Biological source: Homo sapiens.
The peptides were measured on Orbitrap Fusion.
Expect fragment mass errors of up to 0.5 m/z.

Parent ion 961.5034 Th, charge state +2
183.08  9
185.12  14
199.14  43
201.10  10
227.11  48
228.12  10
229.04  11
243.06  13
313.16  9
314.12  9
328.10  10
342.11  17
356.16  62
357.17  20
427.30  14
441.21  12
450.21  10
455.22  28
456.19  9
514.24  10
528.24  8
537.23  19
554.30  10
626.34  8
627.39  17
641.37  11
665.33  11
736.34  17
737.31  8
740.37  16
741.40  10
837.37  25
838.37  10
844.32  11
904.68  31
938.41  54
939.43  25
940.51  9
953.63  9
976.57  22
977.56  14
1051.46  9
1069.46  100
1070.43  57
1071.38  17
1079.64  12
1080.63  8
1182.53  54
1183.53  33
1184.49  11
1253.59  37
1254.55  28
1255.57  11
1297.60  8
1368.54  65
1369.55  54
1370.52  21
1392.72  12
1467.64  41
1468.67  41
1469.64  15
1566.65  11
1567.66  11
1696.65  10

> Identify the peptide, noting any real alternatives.
IIEVVDAIMTTAQSHQR[Label:13C(6)15N(4)]
Estimated probability: 99%

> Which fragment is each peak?
y9: 1069.46
y12: 1368.54
b3: 356.16
y9 M+1: 1070.43
y10: 1182.53
y12 M+1: 1369.55
y8: 938.41
b2: 227.11
a2: 199.14
y13: 1467.64
y13 M+1: 1468.67
y11: 1253.59
y10 M+1: 1183.53
y16 2+: 904.68
b4: 455.22
y11 M+1: 1254.55
y8 M+1: 939.43
y7: 837.37
b3 M+1: 357.17
y4: 537.23
y11 2+: 627.39
y6: 736.34
b7: 740.37
y1: 185.12
a4: 427.30
y14 M+1: 1567.66
y14: 1566.65
a6: 641.37
y5: 665.33
y7 M+1: 838.37
b5: 554.30
a3: 328.10
b7 M+1: 741.40
y3: 450.21
y2: 313.16
y9-H2O: 1051.46
b4 M+1: 456.19
y6 M+1: 737.31

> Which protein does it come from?
ATP-dependent 6-phosphofructokinase, platelet type (PFKP, Q01813), residues 194 to 210.

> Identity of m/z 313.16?
m/z 313.16 corresponds to y2, i.e. the last 2 residues (QR), charge 1+.